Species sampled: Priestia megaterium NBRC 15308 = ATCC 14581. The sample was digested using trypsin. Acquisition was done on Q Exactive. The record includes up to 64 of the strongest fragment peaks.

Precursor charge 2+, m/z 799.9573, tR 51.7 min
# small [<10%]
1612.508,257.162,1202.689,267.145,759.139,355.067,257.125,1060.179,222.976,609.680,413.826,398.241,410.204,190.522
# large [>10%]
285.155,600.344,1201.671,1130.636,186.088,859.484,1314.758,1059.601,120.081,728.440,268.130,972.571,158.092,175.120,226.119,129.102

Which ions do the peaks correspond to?
158.092 [a2]; 175.120 [y1]; 186.088 [b2]; 257.162 [a3]; 267.145 [b3-H2O]; 268.130 [b3-NH3]; 285.155 [b3]; 398.241 [b4]; 600.344 [y5]; 728.440 [y6]; 859.484 [y7]; 972.571 [y8]; 1059.601 [y9]; 1130.636 [y10]; 1201.671 [y11]; 1314.758 [y12]

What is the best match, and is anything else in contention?
NAVIAASLMKPSQLR (almost certain, 99%)

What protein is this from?
Probable septum site-determining protein MinC (minC, A0A0B6AKZ7), residues 160 to 174.

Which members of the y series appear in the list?
y1, y5, y6, y7, y8, y9, y10, y11 and y12.

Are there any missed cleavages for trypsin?
There are none.

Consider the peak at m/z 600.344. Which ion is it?
The ion at m/z 600.344 is y5, corresponding to the last 5 residues (PSQLR), charge 1+.